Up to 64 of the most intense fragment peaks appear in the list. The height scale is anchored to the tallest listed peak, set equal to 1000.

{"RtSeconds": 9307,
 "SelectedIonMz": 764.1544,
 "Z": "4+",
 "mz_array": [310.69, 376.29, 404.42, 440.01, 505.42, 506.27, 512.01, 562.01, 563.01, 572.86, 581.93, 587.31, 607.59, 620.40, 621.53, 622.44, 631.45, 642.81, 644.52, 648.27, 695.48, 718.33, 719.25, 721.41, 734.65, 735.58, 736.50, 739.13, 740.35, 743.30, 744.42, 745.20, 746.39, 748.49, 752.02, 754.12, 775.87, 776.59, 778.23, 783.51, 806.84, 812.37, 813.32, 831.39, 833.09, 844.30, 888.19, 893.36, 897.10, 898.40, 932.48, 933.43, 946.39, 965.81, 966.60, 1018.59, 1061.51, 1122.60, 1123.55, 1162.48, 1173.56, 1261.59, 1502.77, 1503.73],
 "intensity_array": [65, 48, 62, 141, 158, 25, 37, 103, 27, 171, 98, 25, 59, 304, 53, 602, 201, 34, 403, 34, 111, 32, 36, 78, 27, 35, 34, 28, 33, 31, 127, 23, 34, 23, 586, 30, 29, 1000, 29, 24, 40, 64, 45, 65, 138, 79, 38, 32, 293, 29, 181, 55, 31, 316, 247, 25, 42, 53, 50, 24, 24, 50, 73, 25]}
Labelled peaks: 376.29 = y1+ +K[+229.1629]; 620.40 = y3+ +PM[+15.9949]; 310.69 = y3++; 721.41 = y4+ +T; 776.59 = y12++; 833.09 = y13++ +I; 897.10 = y14++ +Q; 587.31 = b3+ +[+229.1629]-NEN; 783.51 = b5+ +PV; 898.40 = b6+ +D; 1061.51 = b7+ +Y; 1162.48 = b8+ +T; 581.93 = b8++; 1261.59 = b9+ +V; 631.45 = b9++; 695.48 = b10++ +Q; 1502.77 = b11+ +I; 752.02 = b11++; 505.42 = y2-H2O+; 621.53 = y3+ isotope; 1503.73 = b11+ isotope
Match: [+229.1629]-NENPVDYTVQIPPSTTYAITPM[+15.9949]K[+229.1629]
P(correct): 0.99
Alternative assignments: nothing close
Mods: a TMT 6/10/11-plex tag on the N-terminus, oxidation on M22 and a TMT 6/10/11-plex tag on K23
Elemental formula: C131[13C]8H219N29[15N]2O43S
Theoretical neutral mass: 3052.5833 Da
Bonds covered: 11 of 22
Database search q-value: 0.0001
Source protein: Interleukin enhancer-binding factor 3 (ILF3, Q12906)
Location: 349-371
Species: Homo sapiens
Order taken from the database: N1-N3, P4-V5, P12-I19, P21-M22

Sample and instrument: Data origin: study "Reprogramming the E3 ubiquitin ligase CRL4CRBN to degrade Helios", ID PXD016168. The specimen is from Homo sapiens. Conditions of this sample: run type: fraction series; strain: Jurkat; material: cells; health: T-cell acute lymphoblastic leukemia cell line; time: 4 hours; tmt channels: vehicle (DMSO) x3, ALV1 1 µM, ALV2 1 µM; fraction: 3. The proteins underwent trypsin digestion. MS instrument: Orbitrap Fusion Lumos | fragmentation: CID. Fragment tolerance: 0.5 m/z.